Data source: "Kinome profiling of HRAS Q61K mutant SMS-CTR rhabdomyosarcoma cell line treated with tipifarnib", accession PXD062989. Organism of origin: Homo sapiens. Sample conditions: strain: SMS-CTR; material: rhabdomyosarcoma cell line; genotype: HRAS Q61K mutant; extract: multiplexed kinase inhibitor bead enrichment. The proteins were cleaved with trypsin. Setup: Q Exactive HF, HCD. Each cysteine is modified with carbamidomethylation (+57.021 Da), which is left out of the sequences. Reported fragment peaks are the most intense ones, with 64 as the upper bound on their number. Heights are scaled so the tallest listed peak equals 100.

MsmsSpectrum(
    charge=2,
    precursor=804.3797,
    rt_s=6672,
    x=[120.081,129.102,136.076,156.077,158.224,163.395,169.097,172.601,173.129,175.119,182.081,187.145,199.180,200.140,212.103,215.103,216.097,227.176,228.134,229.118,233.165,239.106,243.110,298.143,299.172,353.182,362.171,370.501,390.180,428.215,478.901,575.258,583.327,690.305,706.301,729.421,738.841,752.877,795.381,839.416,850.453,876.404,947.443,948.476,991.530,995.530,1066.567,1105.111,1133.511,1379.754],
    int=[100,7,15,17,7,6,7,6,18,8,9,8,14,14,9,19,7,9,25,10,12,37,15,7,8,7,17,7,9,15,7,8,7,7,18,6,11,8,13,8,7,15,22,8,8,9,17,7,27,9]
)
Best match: VDFLGEAGIMGQFSH
Confidence in the match: very high, 99%
PTMs: none
Chemical formula: C72H106N18O22S
Intensity explained: 42%
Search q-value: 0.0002
Organism: Homo sapiens
Observed mass: 1606.745 Da
Order not shown by the fragments: V1-D2, G5-E6, G8-I9, G11-Q12
Fragment matches: y1 (156.077), y2 (243.110), y3 (390.180), y5 (575.258), y6 (706.301), y8 (876.404), y9 (947.443), y11 (1133.511), b2 (215.103), b3 (362.171), prec-H2O^2 (795.381), imm(F) (120.081)